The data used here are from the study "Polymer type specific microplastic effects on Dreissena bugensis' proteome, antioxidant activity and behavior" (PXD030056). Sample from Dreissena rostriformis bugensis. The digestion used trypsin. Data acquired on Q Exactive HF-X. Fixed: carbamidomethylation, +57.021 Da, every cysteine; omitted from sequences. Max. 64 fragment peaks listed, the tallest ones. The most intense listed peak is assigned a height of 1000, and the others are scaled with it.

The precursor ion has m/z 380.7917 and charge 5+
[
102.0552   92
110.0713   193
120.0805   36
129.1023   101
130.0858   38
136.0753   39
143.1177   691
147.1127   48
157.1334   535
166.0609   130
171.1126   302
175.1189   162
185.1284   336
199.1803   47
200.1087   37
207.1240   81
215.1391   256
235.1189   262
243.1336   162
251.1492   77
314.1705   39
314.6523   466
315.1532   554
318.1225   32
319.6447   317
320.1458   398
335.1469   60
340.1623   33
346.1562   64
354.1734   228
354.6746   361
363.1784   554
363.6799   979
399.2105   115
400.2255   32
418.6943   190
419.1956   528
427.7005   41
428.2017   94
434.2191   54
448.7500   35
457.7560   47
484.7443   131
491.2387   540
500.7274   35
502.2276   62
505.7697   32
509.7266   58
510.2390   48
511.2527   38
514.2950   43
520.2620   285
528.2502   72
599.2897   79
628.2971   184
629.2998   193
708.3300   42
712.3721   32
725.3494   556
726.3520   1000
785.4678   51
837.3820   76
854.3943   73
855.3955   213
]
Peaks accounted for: [(175.1189, "y1+"), (399.2105, "y3+"), (200.1087, "y3++"), (528.2502, "y4+"), (599.2897, "y5+"), (712.3721, "y6+"), (171.1126, "b2+"), (510.2390, "y4-H2O+"), (143.1177, "a2+"), (102.0552, "E immonium"), (110.0713, "H immonium")]
Peptide matches:
  GLLHSETHPSEIAESHR: 90%
Modified residues: none; Chemical formula: C80H126N26O28; Calculated monoisotopic mass: 1898.9235 Da; Share of listed intensity explained: 14%; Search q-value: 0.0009; From protein: Histidine ammonia-lyase (DPMN_004066, A0A9D4RT81); Position in protein: 369-385; Measured neutral mass: 1898.922 Da; Order not fixed by the main ion series: G1-L2, L3-E11, S15-H16
Apparently also in the isolation window: VAIEPHGVCR (3+), giving y2+ 335.1469, y3+ 434.2191, y4+ 491.2387, y5+ 628.2971, y6+ 725.3494, y7+ 854.3943